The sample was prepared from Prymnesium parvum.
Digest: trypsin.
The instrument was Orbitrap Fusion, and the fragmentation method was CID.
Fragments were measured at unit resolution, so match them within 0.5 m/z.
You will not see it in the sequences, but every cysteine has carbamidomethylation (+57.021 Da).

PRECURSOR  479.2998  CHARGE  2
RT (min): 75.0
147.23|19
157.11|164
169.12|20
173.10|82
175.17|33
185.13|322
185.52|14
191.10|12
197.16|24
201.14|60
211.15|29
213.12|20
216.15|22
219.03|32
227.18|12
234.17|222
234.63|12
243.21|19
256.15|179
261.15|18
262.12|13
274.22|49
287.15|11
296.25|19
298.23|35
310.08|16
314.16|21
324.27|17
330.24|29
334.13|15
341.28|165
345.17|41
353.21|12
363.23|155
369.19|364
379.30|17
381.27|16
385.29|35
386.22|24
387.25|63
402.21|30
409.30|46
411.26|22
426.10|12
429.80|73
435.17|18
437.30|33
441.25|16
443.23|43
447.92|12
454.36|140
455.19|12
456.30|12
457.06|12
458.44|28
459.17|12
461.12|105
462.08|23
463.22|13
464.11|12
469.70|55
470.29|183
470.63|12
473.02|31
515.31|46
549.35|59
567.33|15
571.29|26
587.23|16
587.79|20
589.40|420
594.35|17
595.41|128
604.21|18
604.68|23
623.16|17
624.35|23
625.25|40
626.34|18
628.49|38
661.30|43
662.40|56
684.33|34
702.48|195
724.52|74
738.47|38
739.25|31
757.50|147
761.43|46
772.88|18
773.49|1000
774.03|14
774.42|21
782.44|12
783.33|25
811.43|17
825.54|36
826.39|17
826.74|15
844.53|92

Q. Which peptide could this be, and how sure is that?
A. LAALLLESK
P(correct): 99%

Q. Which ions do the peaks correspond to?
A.
157.11 → a2
185.13 → b2
216.15 → y2-H2O
234.17 → y2
256.15 → b3
341.28 → a4
345.17 → y3-H2O
363.23 → y3
369.19 → b4
387.25 → y7++
454.36 → a5
470.29 → p-H2O++
571.29 → y5-H2O
589.40 → y5
595.41 → b6
702.48 → y6
724.52 → b7
773.49 → y7
844.53 → y8

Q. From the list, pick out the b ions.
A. b2, b3, b4, b6 and b7.

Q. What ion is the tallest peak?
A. At m/z 773.49: y7, corresponding to the last 7 residues (ALLLESK), charge 1+.

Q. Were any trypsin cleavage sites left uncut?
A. No.

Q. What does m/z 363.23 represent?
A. The signal at m/z 363.23 corresponds to y3, namely the last 3 residues (ESK), charge 1+.